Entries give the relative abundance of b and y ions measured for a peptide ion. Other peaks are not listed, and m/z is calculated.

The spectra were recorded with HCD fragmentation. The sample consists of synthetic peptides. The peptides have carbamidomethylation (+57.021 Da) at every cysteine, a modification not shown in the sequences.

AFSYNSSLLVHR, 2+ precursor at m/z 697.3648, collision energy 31
<pre>
175.1190=0.91 = y1
219.1128=0.61 = b2
306.1448=0.45 = b3
312.1779=0.34 = y2
411.2463=0.47 = y3
463.2643=0.19 = y8^2
524.3303=0.31 = y4
544.7960=0.10 = y9^2
588.3120=0.28 = y10^2
637.4144=0.28 = y5
811.4785=0.78 = y7
925.5214=1.00 = y8
1088.5847=0.42 = y9
1175.6167=0.80 = y10
</pre>

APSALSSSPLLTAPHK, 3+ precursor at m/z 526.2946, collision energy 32
<pre>
147.1128=0.08 = y1
169.0972=0.18 = b2
256.1292=0.17 = b3
277.1583=0.03 = y5^2
284.1717=0.16 = y2
327.1663=0.10 = b4
333.7003=0.13 = y6^2
381.2245=0.74 = y3
438.7687=0.53 = y8^2
440.2504=0.12 = b5
452.2616=0.29 = y4
482.2847=0.08 = y9^2
525.8007=0.04 = y10^2
527.2824=0.04 = b6
553.3093=1.00 = y5
569.3168=0.12 = y11^2
614.3144=0.03 = b7
625.8588=0.07 = y12^2
661.3774=0.03 = y13^2
666.3933=0.95 = y6
701.3464=0.36 = b8
704.8934=0.05 = y14^2
779.4774=0.29 = y7
798.3992=0.02 = b9
876.5302=0.47 = y8
911.4833=0.22 = b10
963.5622=0.10 = y9
1050.5942=0.09 = y10
1137.6262=0.14 = y11
1250.7103=0.02 = y12
</pre>

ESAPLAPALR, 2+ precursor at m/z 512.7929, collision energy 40
<pre>
175.1190=0.57 = y1
217.0819=0.10 = b2
264.1686=0.03 = y5^2
288.2030=0.05 = y2
359.2401=0.05 = y3
369.2371=0.24 = y7^2
456.2929=0.96 = y4
527.3300=1.00 = y5
640.4141=0.55 = y6
737.4669=0.81 = y7
808.5040=0.07 = y8
</pre>

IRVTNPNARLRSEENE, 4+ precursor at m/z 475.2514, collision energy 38
<pre>
148.0604=1.00 = y1
185.1341=0.02 = b3^2
235.6579=0.07 = b4^2
262.1034=0.05 = y2
270.1924=0.98 = b2
292.6794=0.07 = b5^2
369.2609=0.40 = b3
398.2272=0.04 = b7^2
431.2617=0.18 = b11^3
460.2724=0.06 = b12^3
470.3085=0.90 = b4
503.2866=0.57 = b13^3
546.3008=0.96 = b14^3
568.3384=0.05 = b10^2
609.2971=0.21 = y10^2
657.8235=0.75 = y11^2
681.4042=0.11 = b6
714.8449=0.05 = y12^2
</pre>

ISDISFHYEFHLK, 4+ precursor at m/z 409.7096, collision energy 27
<pre>
147.1128=0.26 = y1
201.1234=0.44 = b2
260.1969=0.17 = y2
316.1503=0.06 = b3
400.7005=0.05 = b7^2
487.2481=0.47 = y7^2
544.3242=0.06 = y4
560.7823=0.28 = y8^2
604.2984=1.00 = y9^2
660.8404=0.75 = y10^2
673.3668=0.20 = y5
718.3539=0.35 = y11^2
836.4301=0.32 = y6
973.4890=0.08 = y7
</pre>

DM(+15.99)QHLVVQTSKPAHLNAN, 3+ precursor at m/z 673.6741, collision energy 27
<pre>
133.0608=0.52 = y1
204.0979=0.28 = y2
263.0696=0.23 = b2
318.1408=0.31 = y3
321.1392=0.03 = b5^2
370.6734=0.12 = b6^2
391.1282=0.11 = b3
420.2076=0.15 = b7^2
431.2249=0.15 = y4
432.7379=0.05 = y8^2
476.2540=0.09 = y9^2
484.2369=0.29 = b8^2
526.7778=0.13 = y10^2
528.1871=0.23 = b4
534.7607=0.22 = b9^2
568.2838=0.30 = y5
590.8071=0.09 = y11^2
639.3209=0.07 = y6
640.3413=0.10 = y12^2
641.2712=0.32 = b5
689.8755=0.20 = y13^2
690.8506=0.05 = b12^2
726.3692=0.07 = b13^2
736.3737=1.00 = y7
740.3396=0.61 = b6
746.4175=0.24 = y14^2
794.8987=0.62 = b14^2
814.9470=0.36 = y15^2
839.4080=0.48 = b7
851.4407=0.57 = b15^2
864.4686=0.15 = y8
878.9763=0.17 = y16^2
908.4622=0.21 = b16^2
943.9807=0.08 = b17^2
951.5007=0.17 = y9
952.4940=0.07 = y17^2
967.4666=0.23 = b8
1052.5483=0.23 = y10
1068.5143=0.08 = b9
1155.5463=0.08 = b10
</pre>